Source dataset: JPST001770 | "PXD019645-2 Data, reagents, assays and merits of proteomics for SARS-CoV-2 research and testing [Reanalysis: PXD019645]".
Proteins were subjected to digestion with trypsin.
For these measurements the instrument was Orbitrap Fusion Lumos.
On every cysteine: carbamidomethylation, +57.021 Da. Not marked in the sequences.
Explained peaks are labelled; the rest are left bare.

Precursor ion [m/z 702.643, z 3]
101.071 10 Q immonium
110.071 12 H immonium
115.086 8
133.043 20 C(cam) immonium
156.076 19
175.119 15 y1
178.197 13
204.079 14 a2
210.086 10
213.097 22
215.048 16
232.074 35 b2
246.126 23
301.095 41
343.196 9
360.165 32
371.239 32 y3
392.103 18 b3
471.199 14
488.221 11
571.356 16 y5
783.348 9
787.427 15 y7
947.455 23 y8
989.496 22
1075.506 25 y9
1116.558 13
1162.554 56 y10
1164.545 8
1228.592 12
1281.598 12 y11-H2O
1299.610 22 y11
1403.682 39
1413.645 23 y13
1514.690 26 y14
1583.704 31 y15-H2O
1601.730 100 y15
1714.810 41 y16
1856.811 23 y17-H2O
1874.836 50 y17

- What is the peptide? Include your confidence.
  1. ACCISTGGHSQCSESLPVR (0.99)

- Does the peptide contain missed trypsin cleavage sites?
  It has none.

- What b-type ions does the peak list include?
  b2 and b3.

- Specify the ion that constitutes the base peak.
  The signal at m/z 1601.730 is annotated y15: the last 15 residues (STGGHSQCSESLPVR), charge 1+.

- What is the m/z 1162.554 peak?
  The peak at m/z 1162.554 is y10: the last 10 residues (SQCSESLPVR), charge 1+.